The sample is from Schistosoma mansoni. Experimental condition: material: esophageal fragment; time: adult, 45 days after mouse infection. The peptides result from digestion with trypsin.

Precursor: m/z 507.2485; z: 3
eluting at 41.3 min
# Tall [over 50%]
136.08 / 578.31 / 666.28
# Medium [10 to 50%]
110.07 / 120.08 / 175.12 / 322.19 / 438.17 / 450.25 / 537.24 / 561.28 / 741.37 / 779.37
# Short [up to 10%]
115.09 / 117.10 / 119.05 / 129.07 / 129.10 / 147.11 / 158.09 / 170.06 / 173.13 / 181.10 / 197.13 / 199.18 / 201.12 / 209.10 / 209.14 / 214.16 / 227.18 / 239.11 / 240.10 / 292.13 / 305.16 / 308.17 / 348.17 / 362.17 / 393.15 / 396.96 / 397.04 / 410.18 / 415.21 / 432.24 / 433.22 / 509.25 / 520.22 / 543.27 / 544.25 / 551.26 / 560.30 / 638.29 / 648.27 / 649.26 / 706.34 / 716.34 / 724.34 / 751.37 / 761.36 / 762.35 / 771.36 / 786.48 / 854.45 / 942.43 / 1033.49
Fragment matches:
175.12 → y1 +R
322.19 → y2 +F
450.25 → y3 +Q
578.31 → y4 +Q
741.37 → y5 +Y
854.45 → y6 +I
438.17 → b4
537.24 → b5 +V
666.28 → b6 +E
779.37 → b7 +I
942.43 → b8 +Y
158.09 → y1-NH3
305.16 → y2-NH3
432.24 → y3-H2O
433.22 → y3-NH3
560.30 → y4-H2O
561.28 → y4-NH3
724.34 → y5-NH3
520.22 → b5-NH3
648.27 → b6-H2O
649.26 → b6-NH3
761.36 → b7-H2O
762.35 → b7-NH3
410.18 → a4
509.25 → a5
638.29 → a6
751.37 → a7
209.10 → internal-AH
292.13 → internal-YQ
308.17 → internal-AHV
110.07 → immonium H
120.08 → immonium F
136.08 → immonium Y
Possible sequences:
1) DNAHVEIYQQFR (99%)
Mods: none
Monoisotopic mass: 1518.7215 Da
Precursor error: +1.4 ppm
Bonds covered: 8 of 11
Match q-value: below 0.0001
Protein match: Methionine aminopeptidase 2 (G4VD99)
Observed mass: 1518.724 Da
Order not fixed by the main ion series: D1-H4